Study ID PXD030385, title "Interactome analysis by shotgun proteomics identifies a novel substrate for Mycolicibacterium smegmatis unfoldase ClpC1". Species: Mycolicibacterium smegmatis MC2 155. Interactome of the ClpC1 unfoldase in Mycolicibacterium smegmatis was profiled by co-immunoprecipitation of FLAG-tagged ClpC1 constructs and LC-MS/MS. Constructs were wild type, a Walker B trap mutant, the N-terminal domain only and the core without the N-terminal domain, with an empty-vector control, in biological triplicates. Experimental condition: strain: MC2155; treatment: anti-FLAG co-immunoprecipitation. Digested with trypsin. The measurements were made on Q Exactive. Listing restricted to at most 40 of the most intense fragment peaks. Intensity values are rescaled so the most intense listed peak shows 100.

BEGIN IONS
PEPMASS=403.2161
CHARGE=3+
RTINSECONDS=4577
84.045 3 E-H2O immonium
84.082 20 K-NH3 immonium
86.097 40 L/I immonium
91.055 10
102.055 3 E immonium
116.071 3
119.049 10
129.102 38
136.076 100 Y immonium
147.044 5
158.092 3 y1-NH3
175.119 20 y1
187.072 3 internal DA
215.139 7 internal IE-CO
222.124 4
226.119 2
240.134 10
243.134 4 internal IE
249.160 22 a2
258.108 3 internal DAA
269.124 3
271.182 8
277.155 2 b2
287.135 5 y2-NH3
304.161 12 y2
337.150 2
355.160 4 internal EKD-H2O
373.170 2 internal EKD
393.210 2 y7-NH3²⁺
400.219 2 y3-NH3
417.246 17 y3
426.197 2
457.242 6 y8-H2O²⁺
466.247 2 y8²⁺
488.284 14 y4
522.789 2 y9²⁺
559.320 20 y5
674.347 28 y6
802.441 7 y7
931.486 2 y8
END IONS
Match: YIEKDAALER, high
Mods: none
Formula: C53H86N14O18
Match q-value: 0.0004
Measured neutral mass: 1206.626 Da